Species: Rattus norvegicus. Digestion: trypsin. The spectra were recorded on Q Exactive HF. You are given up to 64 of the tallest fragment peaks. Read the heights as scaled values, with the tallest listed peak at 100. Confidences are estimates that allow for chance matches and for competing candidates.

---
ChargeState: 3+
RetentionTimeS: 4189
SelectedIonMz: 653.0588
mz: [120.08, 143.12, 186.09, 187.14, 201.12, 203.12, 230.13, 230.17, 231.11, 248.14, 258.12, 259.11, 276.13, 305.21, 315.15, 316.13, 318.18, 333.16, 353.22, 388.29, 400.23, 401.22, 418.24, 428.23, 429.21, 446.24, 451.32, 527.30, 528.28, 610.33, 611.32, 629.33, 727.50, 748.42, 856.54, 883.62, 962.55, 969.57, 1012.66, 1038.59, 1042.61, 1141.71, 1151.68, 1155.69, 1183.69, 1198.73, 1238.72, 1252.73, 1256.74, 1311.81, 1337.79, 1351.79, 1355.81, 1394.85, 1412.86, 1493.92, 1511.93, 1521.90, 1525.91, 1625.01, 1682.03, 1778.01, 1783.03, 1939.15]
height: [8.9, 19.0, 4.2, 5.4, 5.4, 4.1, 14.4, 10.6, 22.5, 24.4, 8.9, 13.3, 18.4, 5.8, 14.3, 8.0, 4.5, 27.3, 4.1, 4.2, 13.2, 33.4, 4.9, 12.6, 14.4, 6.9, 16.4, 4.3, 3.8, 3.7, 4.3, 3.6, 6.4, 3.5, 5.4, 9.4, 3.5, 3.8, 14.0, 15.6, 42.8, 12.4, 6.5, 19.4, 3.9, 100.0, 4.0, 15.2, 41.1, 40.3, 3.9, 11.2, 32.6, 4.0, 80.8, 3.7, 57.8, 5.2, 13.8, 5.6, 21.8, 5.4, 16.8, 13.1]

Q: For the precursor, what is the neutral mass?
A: 1956.155 Da, the result of (m/z minus 1.00728) times 3.

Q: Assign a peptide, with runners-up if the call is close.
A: QFGIVTIGEEK(+304.21)K(+304.21) (confidence 0.99)

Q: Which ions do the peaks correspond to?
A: 120.08 (imm(F)); 201.12 (internal VT); 248.14 (a2+); 258.12 (b2-H2O+); 259.11 (b2-NH3+); 276.13 (b2+); 305.21 (tag ion); 315.15 (b3-H2O+); 316.13 (b3-NH3+); 318.18 (internal FGI); 333.16 (b3+); 418.24 (a4+); 428.23 (b4-H2O+); 429.21 (b4-NH3+); 446.24 (b4+); 451.32 (y1+); 527.30 (b5-H2O+); 528.28 (b5-NH3+); 629.33 (b6-NH3+); 748.42 (internal GEEK(+304.21)); 883.62 (y2+); 1012.66 (y3+); 1141.71 (y4+); 1198.73 (y5+); 1311.81 (y6+); 1394.85 (y7-H2O+); 1412.86 (y7+); 1493.92 (y8-H2O+); 1511.93 (y8+); 1625.01 (y9+); 1682.03 (y10+)